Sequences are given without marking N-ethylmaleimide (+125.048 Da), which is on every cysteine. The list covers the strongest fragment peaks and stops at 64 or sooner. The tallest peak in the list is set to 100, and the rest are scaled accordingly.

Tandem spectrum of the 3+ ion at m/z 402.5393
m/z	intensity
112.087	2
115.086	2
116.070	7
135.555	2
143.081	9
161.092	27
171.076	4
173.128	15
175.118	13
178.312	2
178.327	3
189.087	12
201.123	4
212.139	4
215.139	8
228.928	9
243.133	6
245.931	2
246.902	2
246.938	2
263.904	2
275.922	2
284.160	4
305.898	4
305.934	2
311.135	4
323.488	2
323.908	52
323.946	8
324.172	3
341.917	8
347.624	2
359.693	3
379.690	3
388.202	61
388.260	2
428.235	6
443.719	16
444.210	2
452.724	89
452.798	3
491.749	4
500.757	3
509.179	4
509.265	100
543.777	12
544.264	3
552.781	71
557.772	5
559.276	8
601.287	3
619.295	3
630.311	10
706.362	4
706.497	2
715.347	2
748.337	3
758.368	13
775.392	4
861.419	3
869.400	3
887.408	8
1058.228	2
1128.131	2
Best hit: TSLEGAAMNRR
Probability: 99%
Elemental formula: C47H84N18O17S; Calculated monoisotopic mass: 1204.5983 Da; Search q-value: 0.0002; Order taken from the database: M8-R10
Peaks accounted for:
112.09 → immonium R-NH3
115.09 → internal AA-CO
143.08 → internal AA
161.09 → a2
171.08 → b2-H2O
173.13 → internal SL-CO
175.12 → y1
189.09 → b2
201.12 → internal SL
215.14 → internal LE-CO
243.13 → internal LE
284.16 → b3-H2O
324.17 → y5++
359.69 → y6++
379.69 → y7-NH3++
388.20 → y7++
428.24 → y3-NH3
443.72 → y8-H2O++
444.21 → y8-NH3++
452.72 → y8++
500.76 → y9-NH3++
509.27 → y9++
543.78 → y10-H2O++
544.26 → y10-NH3++
552.78 → y10++
559.28 → b6
630.31 → b7
758.37 → y7-NH3
775.39 → y7
887.41 → y8-NH3

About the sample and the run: Organisms in this study: Yarrowia lipolytica and Rhodotorula toruloides. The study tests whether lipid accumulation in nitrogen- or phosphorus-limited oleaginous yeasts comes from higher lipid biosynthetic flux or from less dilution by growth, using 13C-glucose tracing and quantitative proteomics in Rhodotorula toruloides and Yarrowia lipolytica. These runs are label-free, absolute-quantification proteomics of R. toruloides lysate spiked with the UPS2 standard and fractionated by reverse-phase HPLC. Sample details: strain: IFO0880; material: cells; method: label-free data-dependent acquisition, Orbitrap Fusion Lumos. Cleaved with trypsin. Tandem mass spectra were obtained by HCD.